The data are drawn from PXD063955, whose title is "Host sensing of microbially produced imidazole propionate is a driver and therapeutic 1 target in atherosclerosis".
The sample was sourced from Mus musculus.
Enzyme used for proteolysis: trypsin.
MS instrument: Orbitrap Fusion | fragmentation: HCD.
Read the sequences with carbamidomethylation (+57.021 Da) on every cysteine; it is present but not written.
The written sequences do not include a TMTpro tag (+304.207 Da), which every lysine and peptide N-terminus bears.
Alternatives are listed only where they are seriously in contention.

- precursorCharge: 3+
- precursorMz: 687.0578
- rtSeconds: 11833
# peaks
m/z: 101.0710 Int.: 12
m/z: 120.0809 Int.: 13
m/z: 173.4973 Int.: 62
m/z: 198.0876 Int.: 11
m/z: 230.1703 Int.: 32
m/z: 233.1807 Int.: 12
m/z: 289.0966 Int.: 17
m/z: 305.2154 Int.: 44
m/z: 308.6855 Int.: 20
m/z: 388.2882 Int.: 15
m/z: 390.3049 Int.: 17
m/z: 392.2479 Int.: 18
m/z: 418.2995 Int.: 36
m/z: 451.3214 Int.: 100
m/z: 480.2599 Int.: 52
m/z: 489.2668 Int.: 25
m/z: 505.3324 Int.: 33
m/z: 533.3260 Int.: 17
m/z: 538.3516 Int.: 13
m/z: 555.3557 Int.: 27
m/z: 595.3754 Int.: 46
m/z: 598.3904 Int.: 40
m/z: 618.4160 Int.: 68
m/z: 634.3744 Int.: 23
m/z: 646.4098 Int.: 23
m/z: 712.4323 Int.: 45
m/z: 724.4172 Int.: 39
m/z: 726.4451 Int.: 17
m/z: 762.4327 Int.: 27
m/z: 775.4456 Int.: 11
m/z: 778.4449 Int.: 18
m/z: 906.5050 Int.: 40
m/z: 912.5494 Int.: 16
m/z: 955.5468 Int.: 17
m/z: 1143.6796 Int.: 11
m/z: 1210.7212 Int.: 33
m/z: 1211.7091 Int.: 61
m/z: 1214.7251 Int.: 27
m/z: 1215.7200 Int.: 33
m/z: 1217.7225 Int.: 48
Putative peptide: DLTQNTAVSINFK (90%)
Modifications: only the fixed ones | Monoisotopic mass: 2058.1607 Da | Mass error: -4.4 ppm | Matched intensity: 32% | Bonds covered: 7 of 12 | Protein match: 5'-3' exoribonuclease 2 (Xrn2, Q9DBR1) | Species: Mus musculus | Observed mass: 2058.152 Da | Residues whose order the peaks leave open: D1-L2, N5-V8, S9-I10
Marked peaks: Q immonium = 101.0710 | F immonium = 120.0809 | tag ion = 305.2154 | a1 = 392.2479 | y1 = 451.3214 | a2 = 505.3324 | b2 = 533.3260 | y2 = 598.3904 | b3 = 634.3744 | y3 = 712.4323 | b4 = 762.4327 | y5 = 912.5494
Probably mixed in: SIICQIDTVEGSK (3+), giving y2 = 538.3516 | y3 = 595.3754 | b3 = 618.4160 | y4 = 724.4172 | b4 = 778.4449 | b5 = 906.5050